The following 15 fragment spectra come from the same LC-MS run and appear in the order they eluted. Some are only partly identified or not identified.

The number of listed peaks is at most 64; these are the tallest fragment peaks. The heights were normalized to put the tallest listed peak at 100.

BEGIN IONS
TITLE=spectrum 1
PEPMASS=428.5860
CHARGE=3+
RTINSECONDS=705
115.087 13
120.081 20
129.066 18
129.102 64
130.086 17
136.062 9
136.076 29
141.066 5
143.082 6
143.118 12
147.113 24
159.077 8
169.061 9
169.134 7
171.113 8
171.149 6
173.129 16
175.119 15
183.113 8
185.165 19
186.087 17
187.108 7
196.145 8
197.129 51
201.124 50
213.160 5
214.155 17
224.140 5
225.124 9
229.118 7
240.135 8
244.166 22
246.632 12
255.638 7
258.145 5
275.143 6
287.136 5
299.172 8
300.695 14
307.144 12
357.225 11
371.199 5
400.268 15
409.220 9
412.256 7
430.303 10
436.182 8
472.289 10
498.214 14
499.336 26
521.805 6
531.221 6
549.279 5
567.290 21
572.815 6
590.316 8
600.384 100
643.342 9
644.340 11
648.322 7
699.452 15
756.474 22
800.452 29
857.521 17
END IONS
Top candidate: QIGQTGVTVRPK, probability 99%
Calculated mass: 1282.7357 Da | Bonds covered: 10 of 11
Peaks accounted for: 129.102 is y1-H2O | 130.086 is y1-NH3 | 147.113 is y1 | 214.155 is a2 | 224.140 is b2-H2O | 225.124 is b2-NH3 | 240.135 is internal-TGV-H2O | 244.166 is y2 | 258.145 is internal-TGV | 287.136 is internal-GQT | 299.172 is b3 | 300.695 is y5^2 | 357.225 is internal-TVR | 400.268 is y3 | 409.220 is b4-H2O | 499.336 is y4 | 521.805 is y10^2 | 567.290 is b6-H2O | 600.384 is y5 | 699.452 is y6 | 756.474 is y7 | 857.521 is y8

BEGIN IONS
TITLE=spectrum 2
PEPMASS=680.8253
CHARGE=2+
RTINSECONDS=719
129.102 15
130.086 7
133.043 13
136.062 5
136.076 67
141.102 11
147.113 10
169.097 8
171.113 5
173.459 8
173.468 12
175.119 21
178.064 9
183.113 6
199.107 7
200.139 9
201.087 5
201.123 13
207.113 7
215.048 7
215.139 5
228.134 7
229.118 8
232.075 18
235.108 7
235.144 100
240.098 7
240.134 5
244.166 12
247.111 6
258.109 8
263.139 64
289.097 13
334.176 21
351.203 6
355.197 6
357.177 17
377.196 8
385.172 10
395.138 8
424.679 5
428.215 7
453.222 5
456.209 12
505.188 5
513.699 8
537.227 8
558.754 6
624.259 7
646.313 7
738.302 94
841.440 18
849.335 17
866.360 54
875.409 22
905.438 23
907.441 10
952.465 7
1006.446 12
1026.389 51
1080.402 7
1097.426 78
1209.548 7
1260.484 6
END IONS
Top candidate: APTGEPAAAAEM(+15.99)TK, probability 60%
Peaks accounted for: 129.102 is y1-H2O | 130.086 is y1-NH3 | 141.102 is a2 | 147.113 is y1 | 169.097 is b2 | 428.215 is a5 | 453.222 is y9^2 | 456.209 is b5 | 841.440 is y9-CH4SO | 905.438 is y9
Apparently also in the isolation window: VYAC(+57.02)QGGSC(+57.02)AMR, 2+, precursor 680.28. Ions: 175.119 is y1 | 263.139 is b2 | 334.176 is b3 | 377.196 is y3 | 537.227 is y4 | 624.259 is y5 | 738.302 is y7 | 866.360 is y8 | 1026.389 is y9 | 1097.426 is y10 | 1260.484 is y11

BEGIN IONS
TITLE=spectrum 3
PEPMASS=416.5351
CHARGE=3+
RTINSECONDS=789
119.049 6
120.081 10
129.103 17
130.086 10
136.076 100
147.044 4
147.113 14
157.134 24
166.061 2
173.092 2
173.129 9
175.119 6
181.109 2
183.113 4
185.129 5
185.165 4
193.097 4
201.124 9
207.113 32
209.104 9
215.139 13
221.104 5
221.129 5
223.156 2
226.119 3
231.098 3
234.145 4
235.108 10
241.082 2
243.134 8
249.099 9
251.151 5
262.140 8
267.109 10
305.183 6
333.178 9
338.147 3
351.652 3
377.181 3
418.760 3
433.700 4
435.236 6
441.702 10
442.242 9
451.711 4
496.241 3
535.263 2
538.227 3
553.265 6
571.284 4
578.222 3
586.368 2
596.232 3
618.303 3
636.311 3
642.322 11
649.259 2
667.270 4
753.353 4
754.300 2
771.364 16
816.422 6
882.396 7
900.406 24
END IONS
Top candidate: YAIEEAEHASK, probability 99%
Calculated mass: 1246.5830 Da | Bonds covered: 9 of 10
Peaks accounted for: 129.103 is y1-H2O | 130.086 is y1-NH3 | 136.076 is imm(Y) | 147.113 is y1 | 157.134 is internal-AI-CO | 181.109 is internal-HA-CO | 185.129 is internal-AI | 207.113 is a2 | 209.104 is internal-HA | 215.139 is internal-IE-CO | 234.145 is y2 | 235.108 is b2 | 243.134 is internal-IE | 249.099 is internal-EH-H2O | 267.109 is internal-EH | 305.183 is y3 | 338.147 is internal-AEH | 377.181 is y7-H2O^2 | 441.702 is y8-H2O^2 | 442.242 is y4 | 571.284 is y5 | 642.322 is y6 | 753.353 is y7-H2O | 771.364 is y7 | 882.396 is y8-H2O | 900.406 is y8

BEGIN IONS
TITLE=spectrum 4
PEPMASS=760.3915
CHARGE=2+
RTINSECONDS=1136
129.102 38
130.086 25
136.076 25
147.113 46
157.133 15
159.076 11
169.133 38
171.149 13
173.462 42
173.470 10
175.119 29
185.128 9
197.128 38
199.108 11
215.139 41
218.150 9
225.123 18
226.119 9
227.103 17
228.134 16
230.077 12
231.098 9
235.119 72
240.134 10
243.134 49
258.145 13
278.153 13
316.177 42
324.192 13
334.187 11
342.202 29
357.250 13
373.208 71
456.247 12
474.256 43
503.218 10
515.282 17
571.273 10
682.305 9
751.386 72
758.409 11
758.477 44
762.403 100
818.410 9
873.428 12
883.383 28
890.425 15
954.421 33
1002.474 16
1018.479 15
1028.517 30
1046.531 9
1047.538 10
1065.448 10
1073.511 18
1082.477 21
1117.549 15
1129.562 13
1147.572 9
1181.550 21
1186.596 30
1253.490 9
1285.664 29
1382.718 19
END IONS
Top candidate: HPVIAEGNIDTPEK, probability 99%
Calculated mass: 1518.7678 Da | Bonds covered: 10 of 13
Peaks accounted for: 129.102 is y1-H2O | 130.086 is y1-NH3 | 147.113 is y1 | 157.133 is internal-IA-CO | 169.133 is internal-PV-CO | 185.128 is internal-IA | 197.128 is internal-PV | 199.108 is internal-TP | 227.103 is internal-PE | 228.134 is internal-NI | 235.119 is b2 | 258.145 is y2-H2O | 316.177 is b3-H2O | 334.187 is b3 | 373.208 is y3 | 456.247 is y4-H2O | 474.256 is y4 | 571.273 is y5-H2O | 751.386 is prec-H2O^2 | 818.410 is b8 | 873.428 is y8 | 1002.474 is y9 | 1028.517 is b10-H2O | 1046.531 is b10 | 1047.538 is b10 M+1 | 1073.511 is y10 | 1129.562 is b11-H2O | 1147.572 is b11 | 1186.596 is y11 | 1285.664 is y12 | 1382.718 is y13

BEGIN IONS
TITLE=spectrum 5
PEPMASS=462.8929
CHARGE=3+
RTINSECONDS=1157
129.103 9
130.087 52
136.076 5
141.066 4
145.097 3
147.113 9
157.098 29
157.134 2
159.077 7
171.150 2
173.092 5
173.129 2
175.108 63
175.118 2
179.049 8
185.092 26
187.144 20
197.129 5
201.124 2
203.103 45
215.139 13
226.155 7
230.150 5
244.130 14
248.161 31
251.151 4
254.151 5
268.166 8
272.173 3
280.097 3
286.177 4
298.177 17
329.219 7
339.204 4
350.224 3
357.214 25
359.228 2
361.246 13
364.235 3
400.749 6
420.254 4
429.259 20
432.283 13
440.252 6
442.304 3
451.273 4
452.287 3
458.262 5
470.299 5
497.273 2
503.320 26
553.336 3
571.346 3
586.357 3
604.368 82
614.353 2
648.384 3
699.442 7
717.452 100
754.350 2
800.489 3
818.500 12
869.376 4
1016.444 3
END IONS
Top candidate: ATVVFDTDEHPR, probability 90%
Calculated mass: 1385.6575 Da | Bonds covered: 6 of 11
Peaks accounted for: 145.097 is a2 | 173.092 is b2 | 175.118 is y1 | 254.151 is b3-H2O | 272.173 is y2 | 754.350 is y6 | 869.376 is y7 | 1016.444 is y8

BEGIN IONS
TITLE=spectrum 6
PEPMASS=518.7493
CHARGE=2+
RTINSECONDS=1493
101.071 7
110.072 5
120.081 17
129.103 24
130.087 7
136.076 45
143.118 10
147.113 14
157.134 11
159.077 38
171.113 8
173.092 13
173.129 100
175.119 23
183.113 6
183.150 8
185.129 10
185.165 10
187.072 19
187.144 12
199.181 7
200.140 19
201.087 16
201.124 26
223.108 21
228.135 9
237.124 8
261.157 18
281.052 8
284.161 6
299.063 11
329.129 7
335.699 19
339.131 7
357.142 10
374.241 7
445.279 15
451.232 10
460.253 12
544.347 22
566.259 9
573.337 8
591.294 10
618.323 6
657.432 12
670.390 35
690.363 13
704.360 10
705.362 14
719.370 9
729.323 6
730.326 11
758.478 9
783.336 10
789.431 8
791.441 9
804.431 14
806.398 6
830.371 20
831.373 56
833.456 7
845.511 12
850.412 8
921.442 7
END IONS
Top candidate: C(+57.02)SVVEVMGR, probability 90%
Calculated mass: 1035.4841 Da | Bonds covered: 4 of 8
Peaks accounted for: 175.119 is y1 | 329.129 is b3-H2O | 591.294 is y5 | 690.363 is y6 | 789.431 is y7

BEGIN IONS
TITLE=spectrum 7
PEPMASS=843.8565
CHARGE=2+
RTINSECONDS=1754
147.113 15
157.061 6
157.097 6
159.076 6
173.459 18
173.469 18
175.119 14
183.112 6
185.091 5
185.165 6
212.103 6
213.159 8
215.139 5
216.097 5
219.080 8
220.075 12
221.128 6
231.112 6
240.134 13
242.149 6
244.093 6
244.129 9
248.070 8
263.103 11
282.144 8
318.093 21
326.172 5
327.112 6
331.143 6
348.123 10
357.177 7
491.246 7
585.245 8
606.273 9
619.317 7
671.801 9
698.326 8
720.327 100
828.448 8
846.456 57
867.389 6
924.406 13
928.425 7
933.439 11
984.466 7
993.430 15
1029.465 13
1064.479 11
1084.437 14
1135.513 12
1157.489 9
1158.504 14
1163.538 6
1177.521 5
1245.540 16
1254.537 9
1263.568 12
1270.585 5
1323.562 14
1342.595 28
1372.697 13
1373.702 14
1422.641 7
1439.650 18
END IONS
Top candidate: C(+57.02)SPPSETTELSC(+57.02)YR, probability 99%
Calculated mass: 1685.7025 Da | Bonds covered: 9 of 13
Peaks accounted for: 175.119 is y1 | 220.075 is a2 | 248.070 is b2 | 282.144 is internal-SPP | 327.112 is b3-H2O | 585.245 is y4 | 671.801 is y11^2 | 698.326 is y5 | 720.327 is y12^2 | 928.425 is y7 | 1029.465 is y8 | 1158.504 is y9 | 1245.540 is y10 | 1342.595 is y11 | 1439.650 is y12

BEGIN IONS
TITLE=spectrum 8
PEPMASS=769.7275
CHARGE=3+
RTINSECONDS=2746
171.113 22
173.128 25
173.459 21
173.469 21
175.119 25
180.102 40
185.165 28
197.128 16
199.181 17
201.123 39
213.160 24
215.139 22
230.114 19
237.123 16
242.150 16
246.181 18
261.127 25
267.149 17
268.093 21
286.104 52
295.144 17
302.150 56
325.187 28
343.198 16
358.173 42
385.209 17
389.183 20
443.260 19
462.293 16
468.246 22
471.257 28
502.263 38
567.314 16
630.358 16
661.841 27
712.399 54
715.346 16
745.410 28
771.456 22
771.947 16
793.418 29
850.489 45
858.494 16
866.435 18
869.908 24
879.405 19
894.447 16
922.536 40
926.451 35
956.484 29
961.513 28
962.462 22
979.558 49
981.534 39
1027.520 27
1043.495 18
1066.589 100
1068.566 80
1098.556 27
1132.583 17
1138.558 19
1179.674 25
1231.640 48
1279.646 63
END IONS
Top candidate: LGATIIYVTHDQTEAM(+15.99)TLGTR, probability 90%
Calculated mass: 2306.1576 Da | Bonds covered: 6 of 20
Peaks accounted for: 171.113 is b2 | 175.119 is y1 | 242.150 is b3 | 325.187 is b4-H2O | 343.198 is b4 | 630.358 is y6-CH4SO | 869.908 is y15^2 | 894.447 is y16-CH4SO^2 | 926.451 is y16^2
Apparently also in the isolation window: TGAQISGPIPLPTER, 2+, precursor 768.92. Ions: 230.114 is b3 | 358.173 is b4 | 471.257 is b5 | 502.263 is y4 | 712.399 is y6 | 922.536 is y8 | 979.558 is y9 | 1066.589 is y10 | 1179.674 is y11

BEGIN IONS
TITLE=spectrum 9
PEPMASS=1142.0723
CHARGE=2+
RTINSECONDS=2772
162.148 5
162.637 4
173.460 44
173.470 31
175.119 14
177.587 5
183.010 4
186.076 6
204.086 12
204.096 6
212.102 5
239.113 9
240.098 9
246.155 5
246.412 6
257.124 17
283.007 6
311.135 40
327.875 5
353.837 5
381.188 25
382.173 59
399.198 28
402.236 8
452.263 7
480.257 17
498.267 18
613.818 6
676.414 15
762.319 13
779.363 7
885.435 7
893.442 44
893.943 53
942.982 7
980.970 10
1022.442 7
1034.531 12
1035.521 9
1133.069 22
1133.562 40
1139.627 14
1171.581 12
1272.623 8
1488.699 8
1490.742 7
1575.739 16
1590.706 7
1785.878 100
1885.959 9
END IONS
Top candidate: QQAAVPLSSETHGGEDVAIFAR, probability 99%
Calculated mass: 2282.1291 Da | Bonds covered: 11 of 21
Peaks accounted for: 175.119 is y1 | 239.113 is b2-H2O | 240.098 is b2-NH3 | 246.155 is y2 | 257.124 is b2 | 311.135 is b3-NH3 | 381.188 is b4-H2O | 382.173 is b4-NH3 | 399.198 is b4 | 480.257 is b5-H2O | 498.267 is b5 | 676.414 is y6 | 779.363 is y15-H2O^2 | 893.442 is y17^2 | 893.943 is y17^2 M+1 | 942.982 is y18^2 | 1034.531 is y10 | 1133.069 is prec-H2O^2 | 1133.562 is prec-NH3^2 | 1171.581 is y11 | 1272.623 is y12 | 1488.699 is y14 | 1575.739 is y15 | 1590.706 is b16-NH3 | 1785.878 is y17

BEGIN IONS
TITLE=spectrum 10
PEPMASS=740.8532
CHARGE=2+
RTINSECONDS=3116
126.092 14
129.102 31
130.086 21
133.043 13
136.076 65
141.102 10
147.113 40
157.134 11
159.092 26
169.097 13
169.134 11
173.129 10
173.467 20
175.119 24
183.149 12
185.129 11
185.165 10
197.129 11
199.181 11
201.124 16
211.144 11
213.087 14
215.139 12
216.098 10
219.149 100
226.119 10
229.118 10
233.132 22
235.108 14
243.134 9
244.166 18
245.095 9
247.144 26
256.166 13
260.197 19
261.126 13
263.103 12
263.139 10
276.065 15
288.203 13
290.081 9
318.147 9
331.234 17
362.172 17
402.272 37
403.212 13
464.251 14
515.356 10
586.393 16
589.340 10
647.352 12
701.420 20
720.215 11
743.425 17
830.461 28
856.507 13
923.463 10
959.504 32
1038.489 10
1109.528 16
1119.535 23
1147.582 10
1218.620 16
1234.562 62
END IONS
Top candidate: VFDC(+57.02)EEDAIAAIK, probability 99%
Calculated mass: 1479.6915 Da | Bonds covered: 11 of 12
Peaks accounted for: 129.102 is y1-H2O | 130.086 is y1-NH3 | 133.043 is imm(C(cam)) | 147.113 is y1 | 219.149 is a2 | 247.144 is b2 | 256.166 is internal-AIA | 260.197 is y2 | 331.234 is y3 | 362.172 is b3 | 402.272 is y4 | 515.356 is y5 | 586.393 is y6 | 701.420 is y7 | 830.461 is y8 | 959.504 is y9 | 1119.535 is y10 | 1234.562 is y11

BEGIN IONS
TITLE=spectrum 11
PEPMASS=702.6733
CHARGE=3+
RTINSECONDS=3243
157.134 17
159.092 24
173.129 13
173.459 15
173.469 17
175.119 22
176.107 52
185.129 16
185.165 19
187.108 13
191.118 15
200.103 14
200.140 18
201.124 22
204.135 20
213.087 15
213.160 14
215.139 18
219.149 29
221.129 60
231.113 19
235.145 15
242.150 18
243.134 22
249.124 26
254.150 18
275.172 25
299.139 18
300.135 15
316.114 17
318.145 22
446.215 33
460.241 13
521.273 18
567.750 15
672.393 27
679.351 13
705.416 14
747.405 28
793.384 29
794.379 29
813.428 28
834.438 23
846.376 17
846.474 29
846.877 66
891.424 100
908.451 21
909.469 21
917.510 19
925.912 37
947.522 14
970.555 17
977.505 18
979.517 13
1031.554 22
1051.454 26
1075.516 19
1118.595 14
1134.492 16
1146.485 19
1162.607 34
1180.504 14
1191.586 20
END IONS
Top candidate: IAGLMQQALEC(+57.02)PSC(+57.02)SAEIK, probability 90%
Calculated mass: 2104.9955 Da | Bonds covered: 7 of 18
Peaks accounted for: 157.134 is a2 | 185.129 is b2 | 242.150 is b3 | 446.215 is y8^2 | 794.379 is y7 | 813.428 is b8 | 891.424 is y8 | 1051.454 is y9 | 1180.504 is y10

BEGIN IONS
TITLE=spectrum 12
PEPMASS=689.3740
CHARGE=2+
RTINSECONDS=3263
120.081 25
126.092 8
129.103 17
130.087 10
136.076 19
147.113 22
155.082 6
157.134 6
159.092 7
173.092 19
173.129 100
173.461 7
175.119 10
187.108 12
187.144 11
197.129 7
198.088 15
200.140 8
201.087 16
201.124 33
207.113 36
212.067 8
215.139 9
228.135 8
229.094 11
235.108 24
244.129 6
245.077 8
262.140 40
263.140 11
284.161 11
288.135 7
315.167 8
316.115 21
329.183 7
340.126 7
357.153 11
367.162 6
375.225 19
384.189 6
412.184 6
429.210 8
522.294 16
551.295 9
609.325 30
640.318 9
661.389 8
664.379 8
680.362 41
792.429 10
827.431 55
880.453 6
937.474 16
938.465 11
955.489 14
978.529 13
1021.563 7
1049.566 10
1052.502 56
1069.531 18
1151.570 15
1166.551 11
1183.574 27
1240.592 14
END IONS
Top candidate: GASLASVMGATLATK, probability 90%
Calculated mass: 1376.7334 Da | Bonds covered: 5 of 14
Peaks accounted for: 129.103 is y1-H2O | 130.087 is y1-NH3 | 147.113 is y1 | 198.088 is b3-H2O | 329.183 is b4 | 661.389 is y7 | 680.362 is prec-H2O^2 | 792.429 is y8 | 978.529 is y10 | 1049.566 is y11

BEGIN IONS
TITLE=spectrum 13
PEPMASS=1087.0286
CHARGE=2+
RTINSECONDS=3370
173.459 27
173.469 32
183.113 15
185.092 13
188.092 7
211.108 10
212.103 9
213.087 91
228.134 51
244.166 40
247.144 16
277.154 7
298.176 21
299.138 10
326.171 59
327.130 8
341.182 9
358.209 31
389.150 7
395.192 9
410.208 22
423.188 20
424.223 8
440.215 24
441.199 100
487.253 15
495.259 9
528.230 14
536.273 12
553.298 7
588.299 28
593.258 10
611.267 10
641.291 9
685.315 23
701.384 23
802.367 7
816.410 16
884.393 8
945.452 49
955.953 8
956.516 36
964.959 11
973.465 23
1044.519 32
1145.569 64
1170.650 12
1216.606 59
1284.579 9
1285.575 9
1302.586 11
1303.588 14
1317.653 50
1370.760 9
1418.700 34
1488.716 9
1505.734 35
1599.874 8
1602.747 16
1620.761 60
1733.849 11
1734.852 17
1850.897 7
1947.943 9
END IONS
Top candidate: LNPDIDSTTATVEDITENPK, probability 99%
Calculated mass: 2172.0434 Da | Bonds covered: 16 of 19
Peaks accounted for: 185.092 is internal-PD-CO | 211.108 is b2-NH3 | 212.103 is internal-NP | 213.087 is internal-PD | 228.134 is b2 | 244.166 is y2 | 326.171 is internal-PDI | 327.130 is internal-NPD | 341.182 is y3-NH3 | 358.209 is y3 | 423.188 is b4-NH3 | 440.215 is b4 | 441.199 is internal-PDID | 487.253 is y4 | 528.230 is internal-PDIDS | 536.273 is b5-NH3 | 553.298 is b5 | 588.299 is y5 | 701.384 is y6 | 802.367 is y15-NH3^2 | 816.410 is y7 | 945.452 is y8 | 964.959 is y18-NH3^2 | 973.465 is y18^2 | 1044.519 is y9 | 1145.569 is y10 | 1216.606 is y11 | 1317.653 is y12 | 1418.700 is y13 | 1488.716 is y14-NH3 | 1505.734 is y14 | 1602.747 is y15-H2O | 1620.761 is y15 | 1733.849 is y16 | 1734.852 is y16 M+1

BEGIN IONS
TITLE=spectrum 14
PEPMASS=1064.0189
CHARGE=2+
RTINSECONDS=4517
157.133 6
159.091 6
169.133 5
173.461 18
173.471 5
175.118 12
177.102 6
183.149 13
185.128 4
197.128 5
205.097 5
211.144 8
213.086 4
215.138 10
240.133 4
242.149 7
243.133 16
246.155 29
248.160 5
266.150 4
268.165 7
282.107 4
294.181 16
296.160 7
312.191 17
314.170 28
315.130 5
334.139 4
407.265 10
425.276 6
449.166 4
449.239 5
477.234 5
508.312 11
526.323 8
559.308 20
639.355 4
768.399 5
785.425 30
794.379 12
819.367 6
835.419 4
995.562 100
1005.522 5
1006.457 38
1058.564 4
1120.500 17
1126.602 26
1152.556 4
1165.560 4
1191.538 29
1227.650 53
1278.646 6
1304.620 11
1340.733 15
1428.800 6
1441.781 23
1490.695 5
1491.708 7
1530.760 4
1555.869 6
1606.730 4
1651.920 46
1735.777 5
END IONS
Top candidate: AQDPSVTYLM(+15.99)GLFEPVDTK, probability 90%
Calculated mass: 2126.0242 Da | Bonds covered: 6 of 18
Peaks accounted for: 248.160 is y2 | 315.130 is b3 | 559.308 is y5 | 835.419 is y7 | 1005.522 is y9 | 1152.556 is y10

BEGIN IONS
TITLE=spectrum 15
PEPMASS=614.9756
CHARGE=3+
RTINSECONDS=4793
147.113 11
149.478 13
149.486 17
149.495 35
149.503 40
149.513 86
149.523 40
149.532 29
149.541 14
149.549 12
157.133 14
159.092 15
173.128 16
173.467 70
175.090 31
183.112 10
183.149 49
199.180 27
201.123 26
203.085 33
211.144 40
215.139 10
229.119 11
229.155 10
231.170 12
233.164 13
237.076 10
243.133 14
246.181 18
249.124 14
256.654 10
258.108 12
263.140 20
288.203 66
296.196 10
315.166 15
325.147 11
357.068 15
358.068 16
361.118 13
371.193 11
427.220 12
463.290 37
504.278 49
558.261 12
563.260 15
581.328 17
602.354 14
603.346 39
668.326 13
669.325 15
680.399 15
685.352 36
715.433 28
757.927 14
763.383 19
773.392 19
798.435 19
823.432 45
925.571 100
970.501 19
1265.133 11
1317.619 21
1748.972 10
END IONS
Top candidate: AMIPLSEMFGYVTDLR, probability 90%
Calculated mass: 1841.9056 Da | Bonds covered: 7 of 15
Peaks accounted for: 175.090 is a2 | 203.085 is b2 | 288.203 is y2 | 427.220 is internal-PLSE | 504.278 is y4 | 558.261 is internal-PLSEM | 603.346 is y5 | 823.432 is y7 | 970.501 is y8 | 1317.619 is y11

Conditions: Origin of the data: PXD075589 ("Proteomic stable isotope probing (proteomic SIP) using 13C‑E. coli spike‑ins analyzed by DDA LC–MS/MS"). Benchmarking of proteomic stable isotope probing: peptides from E. coli grown with defined 13C enrichment (2%, 5%, 50%) were spiked into mouse fecal microbiome peptides at 10:1 or 100:1 ratios, in triplicate. The aim was to assess detection and atom% quantification of labeled peptides in a complex community background. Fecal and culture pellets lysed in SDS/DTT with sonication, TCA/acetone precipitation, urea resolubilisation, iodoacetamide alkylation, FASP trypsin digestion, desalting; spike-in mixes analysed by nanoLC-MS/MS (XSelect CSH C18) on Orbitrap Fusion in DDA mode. Conditions of this sample: organism: mouse gut microbiome with Escherichia coli spike-in; material: feces peptides spiked with E. coli peptides; treatment: 13C-labeled E. coli peptide spike-in; dose: 2 atom% 13C. Enzymatic digestion was performed using trypsin. The mass spectrometer used was Orbitrap Fusion, with HCD as the fragmentation method.